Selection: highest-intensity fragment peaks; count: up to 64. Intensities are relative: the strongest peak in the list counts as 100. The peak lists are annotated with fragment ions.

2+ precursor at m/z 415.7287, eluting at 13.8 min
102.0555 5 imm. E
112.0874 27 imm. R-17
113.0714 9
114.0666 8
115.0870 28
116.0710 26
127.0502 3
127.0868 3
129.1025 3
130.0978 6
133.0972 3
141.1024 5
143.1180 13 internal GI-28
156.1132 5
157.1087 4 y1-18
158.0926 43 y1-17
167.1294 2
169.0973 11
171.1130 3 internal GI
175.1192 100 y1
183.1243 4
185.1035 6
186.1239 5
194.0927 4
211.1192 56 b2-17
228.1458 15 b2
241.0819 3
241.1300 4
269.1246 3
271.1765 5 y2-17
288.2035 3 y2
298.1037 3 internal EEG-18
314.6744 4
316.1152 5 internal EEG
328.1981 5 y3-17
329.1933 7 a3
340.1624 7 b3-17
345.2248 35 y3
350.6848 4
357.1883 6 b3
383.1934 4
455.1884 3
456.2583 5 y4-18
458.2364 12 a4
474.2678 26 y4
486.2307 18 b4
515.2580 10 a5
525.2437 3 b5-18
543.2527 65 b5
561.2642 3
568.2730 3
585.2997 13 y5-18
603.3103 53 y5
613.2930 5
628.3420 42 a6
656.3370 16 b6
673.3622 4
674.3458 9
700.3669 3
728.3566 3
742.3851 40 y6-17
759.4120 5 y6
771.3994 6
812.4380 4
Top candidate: AREEGIR (prob. 0.90)
Molecular formula: C33H59N13O12
Explained intensity: 77%
Measured neutral mass: 829.443 Da

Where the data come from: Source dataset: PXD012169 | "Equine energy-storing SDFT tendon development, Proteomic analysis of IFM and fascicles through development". Species: Equus caballus. The protein sample was treated with trypsin for digestion. Acquisition instrument: Q Exactive.